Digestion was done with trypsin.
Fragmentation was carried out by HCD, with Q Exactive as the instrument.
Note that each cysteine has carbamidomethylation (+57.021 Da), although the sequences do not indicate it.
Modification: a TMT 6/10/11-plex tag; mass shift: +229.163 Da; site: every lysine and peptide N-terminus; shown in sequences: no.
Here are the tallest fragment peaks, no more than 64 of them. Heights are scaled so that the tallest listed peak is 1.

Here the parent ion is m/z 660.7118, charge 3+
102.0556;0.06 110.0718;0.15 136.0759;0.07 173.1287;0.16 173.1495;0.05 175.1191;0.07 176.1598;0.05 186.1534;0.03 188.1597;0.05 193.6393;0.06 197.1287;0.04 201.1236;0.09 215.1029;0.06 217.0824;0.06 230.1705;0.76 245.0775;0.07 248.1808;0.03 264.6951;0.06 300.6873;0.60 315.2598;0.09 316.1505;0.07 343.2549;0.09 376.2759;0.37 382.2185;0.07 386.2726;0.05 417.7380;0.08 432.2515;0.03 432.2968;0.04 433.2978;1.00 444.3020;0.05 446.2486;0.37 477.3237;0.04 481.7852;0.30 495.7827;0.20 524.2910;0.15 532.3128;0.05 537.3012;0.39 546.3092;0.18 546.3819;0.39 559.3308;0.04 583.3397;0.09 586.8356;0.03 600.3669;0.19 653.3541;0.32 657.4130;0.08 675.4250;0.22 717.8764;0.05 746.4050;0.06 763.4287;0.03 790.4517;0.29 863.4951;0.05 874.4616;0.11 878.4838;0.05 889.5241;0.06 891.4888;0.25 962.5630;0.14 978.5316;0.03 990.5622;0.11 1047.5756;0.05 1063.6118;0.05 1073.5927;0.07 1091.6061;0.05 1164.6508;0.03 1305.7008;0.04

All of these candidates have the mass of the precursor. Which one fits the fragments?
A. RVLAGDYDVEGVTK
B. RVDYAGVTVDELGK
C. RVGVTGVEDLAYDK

B (RVDYAGVTVDELGK). b and y ions matched: 4 for A, 22 for B and 3 for C.

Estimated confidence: 99%
Ion assignments: y2 (433.30), intact tag (230.17), b3++ (300.69), y3 (546.38), b8-H2O++ (537.30), y1 (376.28), b6++ (446.25), b10++ (653.35), y5 (790.45), b6 (891.49), y4 (675.43), b7++ (495.78), b3 (600.37), b8++ (546.31), internal VT-CO (173.13), a7 (962.56), b7 (990.56), b6-NH3 (874.46), b3-NH3 (583.34), internal VT (201.12), y4-H2O (657.41), b5++ (417.74), internal DE (245.08), internal TVD (316.15), b8-H2O (1073.59), b4++ (382.22), immonium Y (136.08), b1++ (193.64), internal DE-CO (217.08), internal VD (215.10), y6 (889.52), immonium E (102.06), b4-NH3 (746.41), b8 (1091.61), a6 (863.50), b11++ (717.88), b1 (386.27), a8 (1063.61), b10 (1305.70), b4 (763.43), b9-H2O++ (586.84)